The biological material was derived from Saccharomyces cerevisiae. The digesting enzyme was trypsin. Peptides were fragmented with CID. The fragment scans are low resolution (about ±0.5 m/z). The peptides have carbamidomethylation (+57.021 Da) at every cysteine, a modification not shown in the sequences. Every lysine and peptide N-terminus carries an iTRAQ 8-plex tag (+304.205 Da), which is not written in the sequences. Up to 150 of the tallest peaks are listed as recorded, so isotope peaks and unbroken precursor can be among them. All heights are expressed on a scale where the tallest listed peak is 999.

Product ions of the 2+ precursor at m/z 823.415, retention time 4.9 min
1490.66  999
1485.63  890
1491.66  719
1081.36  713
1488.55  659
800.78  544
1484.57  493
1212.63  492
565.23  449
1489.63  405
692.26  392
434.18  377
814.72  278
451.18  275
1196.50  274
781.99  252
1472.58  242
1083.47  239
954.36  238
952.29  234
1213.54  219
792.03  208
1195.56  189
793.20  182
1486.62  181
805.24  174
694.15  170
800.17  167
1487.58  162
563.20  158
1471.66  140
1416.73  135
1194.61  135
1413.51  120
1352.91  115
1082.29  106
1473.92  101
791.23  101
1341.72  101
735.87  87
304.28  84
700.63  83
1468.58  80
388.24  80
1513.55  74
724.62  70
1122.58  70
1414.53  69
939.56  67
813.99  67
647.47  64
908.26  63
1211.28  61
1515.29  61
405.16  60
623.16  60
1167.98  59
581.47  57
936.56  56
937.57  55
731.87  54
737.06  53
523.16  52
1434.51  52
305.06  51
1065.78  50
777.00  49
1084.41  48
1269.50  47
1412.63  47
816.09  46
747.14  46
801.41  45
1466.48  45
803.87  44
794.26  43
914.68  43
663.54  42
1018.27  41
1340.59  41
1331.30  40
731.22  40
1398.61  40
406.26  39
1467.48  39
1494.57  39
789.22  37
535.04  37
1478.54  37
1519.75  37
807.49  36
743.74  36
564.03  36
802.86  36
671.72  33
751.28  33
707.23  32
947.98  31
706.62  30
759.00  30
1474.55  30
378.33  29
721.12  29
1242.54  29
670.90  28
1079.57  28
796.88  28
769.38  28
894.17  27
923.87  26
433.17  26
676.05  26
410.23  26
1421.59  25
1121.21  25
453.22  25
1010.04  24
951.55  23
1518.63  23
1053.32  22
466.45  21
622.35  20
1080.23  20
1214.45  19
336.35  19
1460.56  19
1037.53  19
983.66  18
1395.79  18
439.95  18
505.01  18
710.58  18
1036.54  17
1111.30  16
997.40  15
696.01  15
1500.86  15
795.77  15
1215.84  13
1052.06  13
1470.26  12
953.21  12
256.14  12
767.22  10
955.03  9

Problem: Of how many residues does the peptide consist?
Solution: It contains 8 residues.

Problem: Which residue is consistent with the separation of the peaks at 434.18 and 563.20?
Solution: The separation is 129.02, consistent with glutamate (E) at residue mass 129.04.

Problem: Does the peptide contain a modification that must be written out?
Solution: No reportable modification.

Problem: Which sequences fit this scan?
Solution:
* EEEEMENK | near certain, 98%

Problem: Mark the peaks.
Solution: b6 = 1081.36 | y7 = 1212.63 | y2 = 565.23 | b3 = 692.26 | b1 = 434.18 | y1 = 451.18 | y6 = 1083.47 | y5 = 954.36 | b5 = 952.29 | y7 M+1 = 1213.54 | b7 or y7-NH3 = 1195.56 | b2 = 563.20 | b6 M+1 = 1082.29 | y6 M+1 = 1084.41 | b2 M+1 = 564.03 | b5 M+1 = 953.21

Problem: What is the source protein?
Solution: Actin-binding protein (ABP1, P15891), residues 368 to 375.

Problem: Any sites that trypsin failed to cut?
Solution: Count: 0.

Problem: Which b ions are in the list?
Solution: b1, b2, b3, b5 and b6.

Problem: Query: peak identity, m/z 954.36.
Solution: The peak at m/z 954.36 belongs to y5, i.e. the last 5 residues (EMENK), charge 1+.